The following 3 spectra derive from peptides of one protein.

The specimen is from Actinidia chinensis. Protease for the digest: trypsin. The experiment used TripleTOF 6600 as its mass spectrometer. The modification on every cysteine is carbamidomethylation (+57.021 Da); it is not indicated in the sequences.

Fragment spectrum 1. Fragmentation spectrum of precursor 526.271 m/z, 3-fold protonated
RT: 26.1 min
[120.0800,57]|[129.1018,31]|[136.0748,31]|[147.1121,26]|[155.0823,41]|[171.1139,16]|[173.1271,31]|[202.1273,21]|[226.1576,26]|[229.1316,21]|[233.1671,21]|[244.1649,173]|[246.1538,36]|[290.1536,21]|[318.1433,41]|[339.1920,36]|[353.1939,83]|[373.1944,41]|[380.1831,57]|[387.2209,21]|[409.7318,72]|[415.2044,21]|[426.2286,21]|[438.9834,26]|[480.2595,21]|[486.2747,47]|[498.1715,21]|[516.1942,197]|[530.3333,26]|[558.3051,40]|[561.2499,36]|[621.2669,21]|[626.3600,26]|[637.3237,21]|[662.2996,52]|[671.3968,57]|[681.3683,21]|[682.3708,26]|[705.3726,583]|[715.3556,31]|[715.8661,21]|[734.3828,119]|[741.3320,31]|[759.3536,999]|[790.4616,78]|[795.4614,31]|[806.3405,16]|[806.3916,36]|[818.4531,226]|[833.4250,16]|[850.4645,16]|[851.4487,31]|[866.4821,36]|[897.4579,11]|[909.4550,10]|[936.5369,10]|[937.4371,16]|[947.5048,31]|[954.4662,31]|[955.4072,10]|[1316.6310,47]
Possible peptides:
1) FGKPQFIPTSDDPK: near certain, 99%
Fragment matches:
mz,ion
147.1121,y1
244.1649,y2
561.2499,y5
662.2996,y6
759.3536,y7
380.1831,y7++
715.3556,y13++
558.3051,b5
705.3726,b6
353.1939,b6++
818.4531,b7
409.7318,b7++
129.1018,y1-H2O
741.3320,y7-H2O
1316.6310,b12-NH3
790.4616,a7
486.2747,internal-PQFI
516.1942,internal-PTSDD
120.0800,imm. F

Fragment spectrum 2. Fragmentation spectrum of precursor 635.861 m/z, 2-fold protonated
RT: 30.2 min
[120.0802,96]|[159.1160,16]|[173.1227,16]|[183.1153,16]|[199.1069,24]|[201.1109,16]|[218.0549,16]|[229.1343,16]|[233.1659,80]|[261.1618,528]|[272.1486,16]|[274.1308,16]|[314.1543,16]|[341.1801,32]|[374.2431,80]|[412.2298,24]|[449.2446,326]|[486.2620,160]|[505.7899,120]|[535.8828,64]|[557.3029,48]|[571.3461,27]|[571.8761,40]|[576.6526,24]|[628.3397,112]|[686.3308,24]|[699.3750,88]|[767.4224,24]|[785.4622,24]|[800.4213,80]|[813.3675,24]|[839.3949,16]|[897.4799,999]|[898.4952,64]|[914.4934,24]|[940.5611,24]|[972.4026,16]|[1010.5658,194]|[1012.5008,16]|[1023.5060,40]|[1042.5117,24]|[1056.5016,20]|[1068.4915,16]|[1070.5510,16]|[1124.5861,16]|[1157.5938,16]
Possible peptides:
1) LFLPTAAAPNQK: near certain, 99%
Fragment matches:
mz,ion
486.2620,y4
557.3029,y5
628.3397,y6
699.3750,y7
800.4213,y8
897.4799,y9
449.2446,y9++
1010.5658,y10
505.7899,y10++
261.1618,b2
374.2431,b3
785.4622,b8
233.1659,a2
199.1069,internal-PT
341.1801,internal-PTAA
120.0802,imm. F

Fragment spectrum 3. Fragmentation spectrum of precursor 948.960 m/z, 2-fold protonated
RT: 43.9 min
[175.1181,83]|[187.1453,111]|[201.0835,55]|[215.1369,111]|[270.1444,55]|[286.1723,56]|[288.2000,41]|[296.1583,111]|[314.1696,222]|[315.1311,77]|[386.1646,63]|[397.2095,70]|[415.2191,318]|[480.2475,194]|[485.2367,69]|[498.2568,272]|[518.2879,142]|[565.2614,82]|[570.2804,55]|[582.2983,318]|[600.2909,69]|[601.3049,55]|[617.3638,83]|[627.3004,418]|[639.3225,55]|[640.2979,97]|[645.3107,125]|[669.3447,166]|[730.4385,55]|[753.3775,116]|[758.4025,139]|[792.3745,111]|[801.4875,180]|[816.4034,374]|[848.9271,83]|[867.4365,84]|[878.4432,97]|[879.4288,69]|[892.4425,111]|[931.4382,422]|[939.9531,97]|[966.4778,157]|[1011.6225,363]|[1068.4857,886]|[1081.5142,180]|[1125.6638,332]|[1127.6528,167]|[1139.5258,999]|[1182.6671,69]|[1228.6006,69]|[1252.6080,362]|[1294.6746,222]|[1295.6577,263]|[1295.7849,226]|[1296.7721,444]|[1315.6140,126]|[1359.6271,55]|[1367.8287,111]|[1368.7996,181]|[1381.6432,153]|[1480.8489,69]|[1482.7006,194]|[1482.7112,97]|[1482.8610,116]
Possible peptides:
1) [Acetyl]-ASITTEIAHDFSPYFR: near certain, 99%
Fragment matches:
mz,ion
175.1181,y1
582.2983,y4
669.3447,y5
816.4034,y6
931.4382,y7
1068.4857,y8
1139.5258,y9
1252.6080,y10
1381.6432,y11
1482.7006,y12
792.3745,y13++
848.9271,y14++
892.4425,y15++
201.0835,b2
314.1696,b3
415.2191,b4
645.3107,b6
758.4025,b7
966.4778,b9
1081.5142,b10
1228.6006,b11
1315.6140,b12
296.1583,b3-H2O
397.2095,b4-H2O
498.2568,b5-H2O
627.3004,b6-H2O
286.1723,a3
939.9531,prec-H2O++
187.1453,internal-IT-CO
215.1369,internal-IT

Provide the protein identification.
Carboxylesterase 13 (CEY00_Acc07380, A0A2R6RBZ0).

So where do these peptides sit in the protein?
ASITTEIAHDFSPYFR (2-17), FGKPQFIPTSDDPK (27-40), LFLPTAAAPNQK (60-71).

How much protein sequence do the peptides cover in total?
14% of the protein: 42 of 300 residues.